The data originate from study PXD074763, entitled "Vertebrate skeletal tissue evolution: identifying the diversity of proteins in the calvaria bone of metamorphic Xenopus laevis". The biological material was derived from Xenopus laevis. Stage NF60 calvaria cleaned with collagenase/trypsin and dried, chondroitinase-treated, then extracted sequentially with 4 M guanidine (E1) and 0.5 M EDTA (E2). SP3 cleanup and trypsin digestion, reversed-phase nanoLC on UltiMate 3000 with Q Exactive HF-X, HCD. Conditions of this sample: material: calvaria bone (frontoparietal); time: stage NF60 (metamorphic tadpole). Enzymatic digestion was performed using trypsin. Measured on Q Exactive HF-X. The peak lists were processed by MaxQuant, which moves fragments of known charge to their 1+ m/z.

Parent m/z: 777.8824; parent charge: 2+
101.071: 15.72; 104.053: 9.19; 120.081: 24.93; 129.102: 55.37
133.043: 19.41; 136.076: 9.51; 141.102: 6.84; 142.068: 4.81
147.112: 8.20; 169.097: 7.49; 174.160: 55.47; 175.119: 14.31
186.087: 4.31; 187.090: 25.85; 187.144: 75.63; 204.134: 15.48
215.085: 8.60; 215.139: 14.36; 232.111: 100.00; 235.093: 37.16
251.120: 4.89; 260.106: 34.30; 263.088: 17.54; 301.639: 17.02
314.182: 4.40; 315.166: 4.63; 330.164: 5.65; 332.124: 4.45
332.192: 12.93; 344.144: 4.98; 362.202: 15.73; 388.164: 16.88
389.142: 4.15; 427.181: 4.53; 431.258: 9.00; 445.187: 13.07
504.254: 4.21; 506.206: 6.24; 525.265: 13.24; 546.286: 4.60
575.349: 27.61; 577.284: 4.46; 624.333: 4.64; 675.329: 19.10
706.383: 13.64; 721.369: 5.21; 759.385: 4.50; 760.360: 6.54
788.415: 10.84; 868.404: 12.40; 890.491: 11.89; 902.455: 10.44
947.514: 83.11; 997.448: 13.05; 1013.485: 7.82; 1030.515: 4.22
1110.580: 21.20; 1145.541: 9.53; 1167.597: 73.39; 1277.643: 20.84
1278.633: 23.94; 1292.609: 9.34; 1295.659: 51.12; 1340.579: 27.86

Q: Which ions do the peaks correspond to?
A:
175.119,y1
575.349,y5
890.491,y8
947.514,y9
1110.580,y10
1167.597,y11
1295.659,y12
260.106,b2
388.164,b3
445.187,b4
1277.643,y12-18
1278.633,y12-17
133.043,a1
232.111,a2
186.087,internal QG
101.071,imm Q
136.076,imm Y

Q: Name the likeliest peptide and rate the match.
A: C[Carbamidomethyl]VQGYGISDSSLLR
Match probability: 0.99

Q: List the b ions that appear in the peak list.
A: b2, b3 and b4.